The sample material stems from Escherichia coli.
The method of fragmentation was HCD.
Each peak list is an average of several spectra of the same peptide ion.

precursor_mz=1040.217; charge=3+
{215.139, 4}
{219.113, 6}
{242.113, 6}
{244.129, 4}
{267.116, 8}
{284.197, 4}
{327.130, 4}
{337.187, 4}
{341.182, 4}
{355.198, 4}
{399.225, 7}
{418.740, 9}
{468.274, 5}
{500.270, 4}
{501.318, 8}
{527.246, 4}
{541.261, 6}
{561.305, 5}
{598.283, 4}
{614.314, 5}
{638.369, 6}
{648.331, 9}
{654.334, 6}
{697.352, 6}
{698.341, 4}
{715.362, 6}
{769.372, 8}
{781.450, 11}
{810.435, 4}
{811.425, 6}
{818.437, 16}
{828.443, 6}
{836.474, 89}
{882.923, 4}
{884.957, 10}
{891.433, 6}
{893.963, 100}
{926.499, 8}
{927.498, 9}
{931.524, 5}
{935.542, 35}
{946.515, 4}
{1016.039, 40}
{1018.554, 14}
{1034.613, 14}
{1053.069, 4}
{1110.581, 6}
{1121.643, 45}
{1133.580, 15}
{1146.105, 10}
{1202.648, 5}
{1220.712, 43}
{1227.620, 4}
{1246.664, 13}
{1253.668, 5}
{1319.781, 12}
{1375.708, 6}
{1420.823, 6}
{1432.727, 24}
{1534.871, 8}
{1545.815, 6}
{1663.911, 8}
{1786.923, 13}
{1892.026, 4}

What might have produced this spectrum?
VALDTNTLADNVDIENTVVSVVPTHGAVVR (confidence 0.99)

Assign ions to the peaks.
215.139 [int TL]; 284.197 [b3]; 399.225 [b4]; 418.740 [y8²⁺]; 468.274 [y9²⁺]; 500.270 [b5]; 501.318 [y5]; 614.314 [b6]; 638.369 [y6]; 697.352 [b7-H2O]; 698.341 [b7-NH3]; 715.362 [b7]; 810.435 [b8-H2O]; 811.425 [b8-NH3]; 828.443 [b8]; 836.474 [y8]; 935.542 [y9]; 946.515 [y18²⁺]; 1034.613 [y10]; 1053.069 [y20²⁺]; 1110.581 [y21²⁺]; 1121.643 [y11]; 1146.105 [y22²⁺]; 1202.648 [y23²⁺]; 1220.712 [y12]; 1227.620 [b12]; 1319.781 [y13]; 1420.823 [y14]; 1534.871 [y15]; 1663.911 [y16]; 1892.026 [y18]

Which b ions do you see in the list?
b3, b4, b5, b6, b7, b8 and b12.

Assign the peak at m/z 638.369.
You are looking at y6 at m/z 638.369, which corresponds to the last 6 residues (HGAVVR), charge 1+.